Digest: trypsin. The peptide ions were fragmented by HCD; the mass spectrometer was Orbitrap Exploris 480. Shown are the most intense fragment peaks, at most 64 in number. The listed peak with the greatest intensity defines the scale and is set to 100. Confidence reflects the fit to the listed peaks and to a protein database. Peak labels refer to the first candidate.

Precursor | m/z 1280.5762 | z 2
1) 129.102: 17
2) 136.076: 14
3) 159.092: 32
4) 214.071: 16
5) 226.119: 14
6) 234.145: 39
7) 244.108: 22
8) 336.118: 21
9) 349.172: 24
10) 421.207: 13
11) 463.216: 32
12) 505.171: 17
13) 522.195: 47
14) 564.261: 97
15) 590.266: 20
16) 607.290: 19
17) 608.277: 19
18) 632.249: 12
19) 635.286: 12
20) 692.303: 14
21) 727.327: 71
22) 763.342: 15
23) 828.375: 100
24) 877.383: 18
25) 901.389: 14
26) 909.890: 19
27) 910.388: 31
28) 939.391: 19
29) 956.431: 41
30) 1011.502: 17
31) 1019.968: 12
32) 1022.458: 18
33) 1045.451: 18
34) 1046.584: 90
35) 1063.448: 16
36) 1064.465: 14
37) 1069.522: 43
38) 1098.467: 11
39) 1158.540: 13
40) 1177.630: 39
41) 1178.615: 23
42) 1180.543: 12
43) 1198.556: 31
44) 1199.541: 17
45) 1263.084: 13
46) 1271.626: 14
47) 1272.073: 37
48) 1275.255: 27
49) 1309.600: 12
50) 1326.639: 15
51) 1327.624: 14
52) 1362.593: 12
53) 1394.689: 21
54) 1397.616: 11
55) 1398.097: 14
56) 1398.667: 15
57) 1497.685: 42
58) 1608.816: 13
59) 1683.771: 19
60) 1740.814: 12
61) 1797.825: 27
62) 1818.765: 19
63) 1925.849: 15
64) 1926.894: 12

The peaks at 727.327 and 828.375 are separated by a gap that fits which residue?
Peak-to-peak difference 101.048; matches threonine (T), residue mass 101.048.

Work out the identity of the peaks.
{"y2": 234.145, "y3": 349.172, "y4": 463.216, "y5": 564.261, "y6": 727.327, "y7": 828.375, "y8": 956.431, "y9": 1069.522, "y10": 1198.556, "y11": 1326.639, "y13": 1497.685, "y14": 1683.771, "y15": 1740.814, "y16": 1797.825, "y18": 1925.849, "y19^2": 1019.968, "b2": 244.108, "b4": 522.195, "b5": 635.286, "b6": 692.303, "b7": 763.342, "b9": 877.383, "b10": 1063.448, "b13": 1362.593, "y1-H2O": 129.102, "y8-NH3": 939.391, "y10-H2O": 1180.543, "y11-NH3": 1309.600, "b10-H2O": 1045.451, "a5": 607.290, "p-NH3^2": 1272.073, "internal-GYD": 336.118, "imm. Y": 136.076, "imm. W": 159.092}

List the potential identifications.
WGYDLGAGGWGNQELQTYTNDSK - 98%

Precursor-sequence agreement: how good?
Calculation gives m/z 1280.5724, hence an error of +3.0 ppm.

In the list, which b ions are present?
b2, b4, b5, b6, b7, b9, b10 and b13.

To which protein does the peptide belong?
Glucan endo-1,3-beta-D-glucosidase (Celly_3250, F0RF51, Cellulophaga lytica), residues 344 to 366.